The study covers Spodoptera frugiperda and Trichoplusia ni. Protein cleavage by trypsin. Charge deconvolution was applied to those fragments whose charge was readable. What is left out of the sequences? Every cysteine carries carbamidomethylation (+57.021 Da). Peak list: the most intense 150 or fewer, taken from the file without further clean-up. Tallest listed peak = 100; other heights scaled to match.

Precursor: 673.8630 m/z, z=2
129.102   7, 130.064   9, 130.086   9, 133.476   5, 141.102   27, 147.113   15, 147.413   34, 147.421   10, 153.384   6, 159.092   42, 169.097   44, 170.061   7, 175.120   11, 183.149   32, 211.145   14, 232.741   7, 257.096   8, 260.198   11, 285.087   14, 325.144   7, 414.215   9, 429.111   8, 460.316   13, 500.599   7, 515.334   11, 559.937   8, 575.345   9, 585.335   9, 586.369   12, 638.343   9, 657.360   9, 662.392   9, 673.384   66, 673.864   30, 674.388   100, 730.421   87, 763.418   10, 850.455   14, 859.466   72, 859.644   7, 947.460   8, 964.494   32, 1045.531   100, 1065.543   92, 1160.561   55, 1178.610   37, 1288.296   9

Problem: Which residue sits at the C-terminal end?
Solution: K = lysine.

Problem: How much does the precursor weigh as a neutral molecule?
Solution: 1345.711 Da, found by subtracting 1.00728 from the m/z and multiplying the difference by 2.

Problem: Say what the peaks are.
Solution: 1065.543 y10, 169.097 b2, 1178.610 y11, 964.494 y9, 673.864 precursor^2, 141.102 a2, 147.113 y1, 850.455 y8, 460.316 y4, 260.198 y2, 763.418 y7, 575.345 y5, 638.343 y12^2, 130.086 y1-17, 947.460 y9-17, 129.102 y1-18

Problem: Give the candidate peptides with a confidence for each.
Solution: APITNSTSN(+0.98)SLLK (confidence 0.98)

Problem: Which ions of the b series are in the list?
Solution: b2.